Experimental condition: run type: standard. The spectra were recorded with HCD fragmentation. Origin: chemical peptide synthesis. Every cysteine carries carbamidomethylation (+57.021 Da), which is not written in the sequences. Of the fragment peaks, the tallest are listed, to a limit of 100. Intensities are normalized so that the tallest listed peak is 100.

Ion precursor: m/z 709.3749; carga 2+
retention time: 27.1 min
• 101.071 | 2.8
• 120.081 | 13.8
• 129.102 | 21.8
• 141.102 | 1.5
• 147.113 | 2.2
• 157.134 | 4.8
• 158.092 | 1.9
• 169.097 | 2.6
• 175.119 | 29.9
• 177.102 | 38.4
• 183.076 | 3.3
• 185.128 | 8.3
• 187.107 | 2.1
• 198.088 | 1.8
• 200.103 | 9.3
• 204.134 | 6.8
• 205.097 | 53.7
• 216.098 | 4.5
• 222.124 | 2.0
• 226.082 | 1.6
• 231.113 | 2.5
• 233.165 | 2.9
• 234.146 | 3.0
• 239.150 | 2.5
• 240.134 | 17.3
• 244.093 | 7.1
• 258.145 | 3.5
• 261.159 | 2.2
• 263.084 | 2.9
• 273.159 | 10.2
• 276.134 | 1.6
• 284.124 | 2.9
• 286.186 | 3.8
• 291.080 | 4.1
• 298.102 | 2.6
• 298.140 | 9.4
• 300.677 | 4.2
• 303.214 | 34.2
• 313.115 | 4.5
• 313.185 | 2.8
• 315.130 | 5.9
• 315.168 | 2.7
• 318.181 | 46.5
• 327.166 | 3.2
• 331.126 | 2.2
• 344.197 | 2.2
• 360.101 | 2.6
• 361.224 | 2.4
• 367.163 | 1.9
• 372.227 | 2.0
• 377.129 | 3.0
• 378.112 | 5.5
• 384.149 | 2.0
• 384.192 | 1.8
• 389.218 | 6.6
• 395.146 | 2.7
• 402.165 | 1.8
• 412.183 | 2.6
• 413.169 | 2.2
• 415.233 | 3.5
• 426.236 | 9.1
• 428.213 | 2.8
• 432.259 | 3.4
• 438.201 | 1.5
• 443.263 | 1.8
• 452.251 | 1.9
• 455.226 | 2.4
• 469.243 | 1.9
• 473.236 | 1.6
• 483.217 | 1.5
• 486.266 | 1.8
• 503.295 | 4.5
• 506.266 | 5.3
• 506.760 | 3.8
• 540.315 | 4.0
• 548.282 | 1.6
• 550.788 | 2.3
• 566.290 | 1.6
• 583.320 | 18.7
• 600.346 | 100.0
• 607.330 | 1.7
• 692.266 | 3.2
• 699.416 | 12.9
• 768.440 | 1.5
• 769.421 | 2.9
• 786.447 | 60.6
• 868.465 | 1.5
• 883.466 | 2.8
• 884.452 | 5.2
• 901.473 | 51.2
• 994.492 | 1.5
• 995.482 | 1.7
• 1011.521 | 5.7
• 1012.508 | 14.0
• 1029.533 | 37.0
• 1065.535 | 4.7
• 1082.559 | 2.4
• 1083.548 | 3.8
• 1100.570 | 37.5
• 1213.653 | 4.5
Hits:
* GFLAQDSVPAEKR 99%
Modifications: none
Chemical formula: C62H100N18O20
Error: -0.6 ppm
Bonds covered: 11 of 12
Order not fixed by the main ion series: G1-F2
Matched peaks:
  101.071 Imm-Q
  120.081 Imm-F
  141.102 int. PA-CO
  157.134 int. LA-CO
  158.092 y1-NH3
  169.097 int. PA
  175.119 y1
  177.102 a2
  185.128 int. LA
  187.107 int. SV
  200.103 int. AQ
  205.097 b2
  216.098 int. QD-CO
  233.165 int. FL-CO
  240.134 int. EK-H2O
  244.093 int. QD
  258.145 int. EK
  261.159 int. FL
  286.186 y2-NH3
  298.140 int. PAE
  303.214 y2
  313.115 int. QDS-H2O
  313.185 int. LAQ
  315.130 int. AQD
  318.181 b3
  331.126 int. QDS
  361.224 a4
  389.218 b4
  402.165 int. AQDS
  415.233 y3-NH3
  426.236 int. PAEK
  428.213 int. LAQD
  432.259 y3
  486.266 y4-NH3
  503.295 y4
  506.266 y9-H2O++
  506.760 y9-NH3++
  550.788 y10++
  583.320 y5-NH3
  600.346 y5
  607.330 y11++
  699.416 y6
  768.440 y7-H2O
  769.421 y7-NH3
  786.447 y7
  883.466 y8-H2O
  884.452 y8-NH3
  901.473 y8
  1011.521 y9-H2O
  1012.508 y9-NH3
  1029.533 y9
  1082.559 y10-H2O
  1083.548 y10-NH3
  1100.570 y10
  1213.653 y11